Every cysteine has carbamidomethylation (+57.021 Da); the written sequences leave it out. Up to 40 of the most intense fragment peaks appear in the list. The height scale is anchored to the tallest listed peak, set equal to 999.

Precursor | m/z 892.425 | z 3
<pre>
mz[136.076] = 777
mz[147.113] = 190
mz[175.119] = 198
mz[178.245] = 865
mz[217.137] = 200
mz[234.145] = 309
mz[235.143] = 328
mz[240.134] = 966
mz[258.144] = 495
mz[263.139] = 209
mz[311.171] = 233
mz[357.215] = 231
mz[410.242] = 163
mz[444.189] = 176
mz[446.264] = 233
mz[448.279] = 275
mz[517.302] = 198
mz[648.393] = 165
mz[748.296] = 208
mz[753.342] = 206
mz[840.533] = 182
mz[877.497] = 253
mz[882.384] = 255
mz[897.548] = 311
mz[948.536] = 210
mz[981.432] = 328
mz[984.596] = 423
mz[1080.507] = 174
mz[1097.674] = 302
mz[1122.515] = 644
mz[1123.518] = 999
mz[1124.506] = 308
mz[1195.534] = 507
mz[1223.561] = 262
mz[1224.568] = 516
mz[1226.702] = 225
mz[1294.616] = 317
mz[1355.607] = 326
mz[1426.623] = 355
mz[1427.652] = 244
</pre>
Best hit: YVANAFGYYN(+0.98)VGYDEATQTVTISK
Confidence in the match: 40%
Alternative assignments: YVAN(+0.98)AFGYYNVGYDEATQTVTISK (confidence 35%); YVANAFGYYNVGYDEATQTVTISK as its M+1 isotope (confidence 10%)
The 1 Da shift has two readings: isotope or deamidation.
Identified fragments (first sequence):
  136.076 immonium Y
  147.113 y1
  234.145 y2
  235.143 a2
  263.139 b2
  448.279 y4
  648.393 y6
  877.497 y8
  948.536 y9

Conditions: The biological source of the sample is Moorella thermoacetica ATCC 39073. Experimental condition: strain: ATCC 39073. Protease for the digest: trypsin. Which instrument and fragmentation? Orbitrap Fusion Lumos and HCD.